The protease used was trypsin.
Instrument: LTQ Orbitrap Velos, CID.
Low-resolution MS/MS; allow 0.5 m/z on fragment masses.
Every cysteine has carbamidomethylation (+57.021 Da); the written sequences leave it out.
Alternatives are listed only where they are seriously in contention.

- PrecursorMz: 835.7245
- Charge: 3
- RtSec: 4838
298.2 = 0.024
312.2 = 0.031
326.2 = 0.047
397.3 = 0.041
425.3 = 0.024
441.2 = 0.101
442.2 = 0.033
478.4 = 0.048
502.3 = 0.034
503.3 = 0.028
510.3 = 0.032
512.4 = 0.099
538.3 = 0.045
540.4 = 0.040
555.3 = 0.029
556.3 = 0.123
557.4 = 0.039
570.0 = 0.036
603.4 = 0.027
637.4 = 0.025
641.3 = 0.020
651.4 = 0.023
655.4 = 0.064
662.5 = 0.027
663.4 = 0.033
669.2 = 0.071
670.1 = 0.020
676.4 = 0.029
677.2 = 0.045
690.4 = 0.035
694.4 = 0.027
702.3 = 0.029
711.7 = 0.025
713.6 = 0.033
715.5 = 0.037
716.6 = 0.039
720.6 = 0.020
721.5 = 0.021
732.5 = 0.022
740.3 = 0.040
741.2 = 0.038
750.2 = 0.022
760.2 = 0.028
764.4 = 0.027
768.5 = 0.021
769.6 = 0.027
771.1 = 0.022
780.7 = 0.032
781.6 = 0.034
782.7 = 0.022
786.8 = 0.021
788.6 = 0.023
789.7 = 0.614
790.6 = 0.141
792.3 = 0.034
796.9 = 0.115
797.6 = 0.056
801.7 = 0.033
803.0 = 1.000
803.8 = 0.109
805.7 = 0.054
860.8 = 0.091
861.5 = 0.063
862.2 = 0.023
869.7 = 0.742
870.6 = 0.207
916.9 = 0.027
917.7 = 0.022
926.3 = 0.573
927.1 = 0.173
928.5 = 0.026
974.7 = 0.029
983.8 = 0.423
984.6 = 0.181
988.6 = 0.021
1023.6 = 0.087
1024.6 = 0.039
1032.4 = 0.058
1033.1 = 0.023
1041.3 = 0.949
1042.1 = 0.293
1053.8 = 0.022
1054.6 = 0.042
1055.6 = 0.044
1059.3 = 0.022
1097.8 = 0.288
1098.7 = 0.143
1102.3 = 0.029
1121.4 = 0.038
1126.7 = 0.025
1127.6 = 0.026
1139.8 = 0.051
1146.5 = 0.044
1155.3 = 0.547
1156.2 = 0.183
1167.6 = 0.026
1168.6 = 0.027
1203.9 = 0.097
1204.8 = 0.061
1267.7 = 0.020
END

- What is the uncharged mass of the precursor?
  From (m/z − 1.00728) × 3 we get 2504.152 Da.

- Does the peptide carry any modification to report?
  No, none.

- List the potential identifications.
  1. VPDIDDICPENVDISETDFRR (99%)

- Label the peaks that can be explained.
  y3 at 478.4; y5 at 694.4; y8 at 1023.6; y8++ at 512.4; y13++ at 789.7; y14++ at 869.7; y15++ at 926.3; y16++ at 983.8; y17++ at 1041.3; y18++ at 1097.8; y19++ at 1155.3; y20++ at 1203.9; y20+++ at 803.0; b3 at 312.2; b4 at 425.3; b5 at 540.4; b6 at 655.4; b8 at 928.5; y20-H2O+++ at 796.9; y14-H2O++ or y14-NH3++ at 860.8; y8 13C at 1024.6

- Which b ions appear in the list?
  b3, b4, b5, b6 and b8.

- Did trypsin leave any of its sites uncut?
  The sequence shows 1: after R20.

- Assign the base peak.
  The peak at m/z 803.0 is the ion y20+++, which here means the last 20 residues (PDIDDICPENVDISETDFRR), charge 3+.